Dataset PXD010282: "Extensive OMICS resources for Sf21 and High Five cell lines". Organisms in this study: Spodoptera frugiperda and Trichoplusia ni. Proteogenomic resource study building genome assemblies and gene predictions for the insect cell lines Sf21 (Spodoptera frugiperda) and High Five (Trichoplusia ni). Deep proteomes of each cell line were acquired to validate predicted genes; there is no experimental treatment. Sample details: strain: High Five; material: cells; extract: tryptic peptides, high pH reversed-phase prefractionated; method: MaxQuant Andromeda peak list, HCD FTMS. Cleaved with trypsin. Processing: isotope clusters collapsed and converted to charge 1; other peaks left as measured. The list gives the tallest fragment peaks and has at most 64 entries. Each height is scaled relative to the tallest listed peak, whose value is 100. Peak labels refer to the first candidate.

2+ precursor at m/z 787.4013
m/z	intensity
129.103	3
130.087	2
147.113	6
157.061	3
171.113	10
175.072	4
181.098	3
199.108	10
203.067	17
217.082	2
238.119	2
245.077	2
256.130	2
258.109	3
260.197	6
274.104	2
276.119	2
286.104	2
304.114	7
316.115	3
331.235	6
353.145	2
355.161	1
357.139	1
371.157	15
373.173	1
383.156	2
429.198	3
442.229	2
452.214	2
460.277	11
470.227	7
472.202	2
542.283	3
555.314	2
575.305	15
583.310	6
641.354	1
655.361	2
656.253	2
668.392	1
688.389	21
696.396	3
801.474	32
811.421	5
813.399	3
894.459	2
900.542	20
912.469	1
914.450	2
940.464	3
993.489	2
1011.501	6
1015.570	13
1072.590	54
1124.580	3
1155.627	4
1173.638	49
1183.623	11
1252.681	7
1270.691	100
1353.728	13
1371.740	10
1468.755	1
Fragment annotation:
| m/z | ion |
|---|---|
| 147.113 | y1 |
| 260.197 | y2 |
| 331.235 | y3 |
| 460.277 | y4 |
| 575.305 | y5 |
| 688.389 | y6 |
| 801.474 | y7 |
| 900.542 | y8 |
| 1015.570 | y9 |
| 1072.590 | y10 |
| 1173.638 | y11 |
| 1270.691 | y12 |
| 1371.740 | y13 |
| 203.067 | b2 |
| 304.114 | b3 |
| 129.103 | y1-H2O |
| 130.087 | y1-NH3 |
| 1155.627 | y11-H2O |
| 1252.681 | y12-H2O |
| 1353.728 | y13-H2O |
| 1468.755 | y14-H2O |
| 286.104 | b3-H2O |
| 383.156 | b4-H2O |
| 656.253 | b7-H2O |
| 175.072 | a2 |
| 276.119 | a3 |
| 171.113 | internal TP-CO |
| 181.098 | internal TP-H2O |
| 199.108 | internal TP |
| 217.082 | internal DT |
| 238.119 | internal PTG-H2O |
| 245.077 | internal DE |
| 256.130 | internal PTG |
| 274.104 | internal TGD |
| 316.115 | internal DEA |
| 371.157 | internal PTGD |
| 373.173 | internal TGDV |
| 429.198 | internal LDEA |
| 470.227 | internal PTGDV |
| 583.310 | internal PTGDVL |
Best hit: SDTPTGDVLLDEALK 99%
Chemical formula: C67H112N16O27 | Theoretical neutral mass: 1572.7883 Da | Mass error: -0.1 ppm | Share of listed intensity explained: 87% | Bonds covered: 13 of 14 | Observed mass: 1572.788 Da | Residues the ladder does not order: S1-D2